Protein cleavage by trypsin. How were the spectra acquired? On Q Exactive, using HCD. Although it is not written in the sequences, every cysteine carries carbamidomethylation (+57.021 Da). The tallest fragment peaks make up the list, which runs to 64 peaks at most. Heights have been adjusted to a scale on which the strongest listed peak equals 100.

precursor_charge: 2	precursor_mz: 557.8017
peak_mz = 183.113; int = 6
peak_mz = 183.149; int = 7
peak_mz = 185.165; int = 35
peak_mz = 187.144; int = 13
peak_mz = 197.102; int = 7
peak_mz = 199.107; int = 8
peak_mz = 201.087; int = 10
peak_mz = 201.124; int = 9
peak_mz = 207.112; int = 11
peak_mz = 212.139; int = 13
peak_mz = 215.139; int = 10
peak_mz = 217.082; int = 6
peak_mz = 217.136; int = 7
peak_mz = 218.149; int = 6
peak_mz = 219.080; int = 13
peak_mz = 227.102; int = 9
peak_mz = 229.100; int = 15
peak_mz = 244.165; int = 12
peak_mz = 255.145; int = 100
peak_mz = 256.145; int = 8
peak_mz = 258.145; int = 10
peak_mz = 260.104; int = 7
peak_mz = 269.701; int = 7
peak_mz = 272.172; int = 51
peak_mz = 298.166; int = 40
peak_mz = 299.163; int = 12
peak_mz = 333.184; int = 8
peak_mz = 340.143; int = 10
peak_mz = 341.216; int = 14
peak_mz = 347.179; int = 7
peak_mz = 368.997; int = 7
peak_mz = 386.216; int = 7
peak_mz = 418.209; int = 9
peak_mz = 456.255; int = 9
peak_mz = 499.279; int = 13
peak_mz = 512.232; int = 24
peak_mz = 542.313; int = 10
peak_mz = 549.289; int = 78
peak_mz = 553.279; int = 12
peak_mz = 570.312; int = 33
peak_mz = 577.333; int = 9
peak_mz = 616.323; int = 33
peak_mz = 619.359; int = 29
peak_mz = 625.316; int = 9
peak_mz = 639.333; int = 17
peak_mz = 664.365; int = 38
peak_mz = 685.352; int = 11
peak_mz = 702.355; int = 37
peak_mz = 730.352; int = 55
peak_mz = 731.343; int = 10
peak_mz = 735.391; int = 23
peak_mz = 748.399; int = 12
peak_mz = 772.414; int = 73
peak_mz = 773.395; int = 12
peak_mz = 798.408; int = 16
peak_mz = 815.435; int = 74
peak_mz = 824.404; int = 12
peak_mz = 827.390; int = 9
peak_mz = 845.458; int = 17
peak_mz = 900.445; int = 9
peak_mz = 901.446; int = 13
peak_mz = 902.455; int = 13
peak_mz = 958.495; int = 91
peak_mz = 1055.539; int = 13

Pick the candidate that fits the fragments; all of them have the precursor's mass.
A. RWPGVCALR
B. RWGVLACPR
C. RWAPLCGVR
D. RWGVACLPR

D, RWGVACLPR.

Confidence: confident, 99%
Ions assigned:
ion	m/z
y2-NH3	255.145
y8	958.495
p-NH3 2+	549.289
y7	772.414
b6	730.352
y2	272.172
a6	702.355
b5	570.312
y5	616.323
b4	499.279